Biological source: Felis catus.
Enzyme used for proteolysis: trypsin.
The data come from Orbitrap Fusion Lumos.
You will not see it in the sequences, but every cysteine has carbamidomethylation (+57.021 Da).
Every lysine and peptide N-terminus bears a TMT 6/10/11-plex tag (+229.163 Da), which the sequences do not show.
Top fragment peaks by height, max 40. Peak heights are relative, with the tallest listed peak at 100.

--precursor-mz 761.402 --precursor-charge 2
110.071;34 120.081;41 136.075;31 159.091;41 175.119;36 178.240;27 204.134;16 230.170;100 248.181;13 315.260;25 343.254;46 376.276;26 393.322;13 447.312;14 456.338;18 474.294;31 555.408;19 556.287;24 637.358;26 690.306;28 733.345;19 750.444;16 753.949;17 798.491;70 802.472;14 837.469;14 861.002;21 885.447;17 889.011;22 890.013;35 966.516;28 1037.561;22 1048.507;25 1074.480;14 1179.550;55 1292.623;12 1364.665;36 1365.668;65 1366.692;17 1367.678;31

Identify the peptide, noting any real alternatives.
IMYLSEAYFR
Chance of being right: 0.99

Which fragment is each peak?
ion	m/z
imm F	120.081
imm Y	136.075
y1	175.119
intact tag	230.170
a1	315.260
b1	343.254
b2	474.294
y4	556.287
b3	637.358
b4	750.444
b5	837.469
y7	885.447
b6	966.516
b7	1037.561
y8	1048.507
y9	1179.550